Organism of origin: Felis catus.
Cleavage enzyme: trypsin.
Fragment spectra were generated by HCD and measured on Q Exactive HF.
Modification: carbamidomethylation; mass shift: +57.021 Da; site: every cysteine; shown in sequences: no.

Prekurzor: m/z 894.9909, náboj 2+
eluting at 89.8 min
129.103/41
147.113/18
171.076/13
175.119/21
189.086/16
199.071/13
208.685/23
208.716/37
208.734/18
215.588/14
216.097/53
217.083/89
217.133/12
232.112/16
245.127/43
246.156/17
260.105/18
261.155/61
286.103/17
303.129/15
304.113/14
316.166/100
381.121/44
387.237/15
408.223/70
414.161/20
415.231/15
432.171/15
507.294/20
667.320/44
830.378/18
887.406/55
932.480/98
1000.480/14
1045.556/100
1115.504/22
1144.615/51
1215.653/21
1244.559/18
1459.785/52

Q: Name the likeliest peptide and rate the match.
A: ESIPFAVIGSNTVVEAR 0.90

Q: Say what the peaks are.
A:
* 175.119 = y1
* 246.156 = y2
* 932.480 = y9
* 1045.556 = y10
* 1144.615 = y11
* 1215.653 = y12
* 1459.785 = y14
* 217.083 = b2
* 199.071 = b2-H2O
* 189.086 = a2
* 303.129 = internal SNT
* 316.166 = internal PFA
* 415.231 = internal PFAV

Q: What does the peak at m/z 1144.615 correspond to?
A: m/z 1144.615 is labelled y11, which refers to the last 11 residues (VIGSNTVVEAR), charge 1+.

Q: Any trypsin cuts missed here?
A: Missed cleavages: none.

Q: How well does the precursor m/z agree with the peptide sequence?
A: By calculation the m/z is 894.9782, which means an error of +14.2 ppm.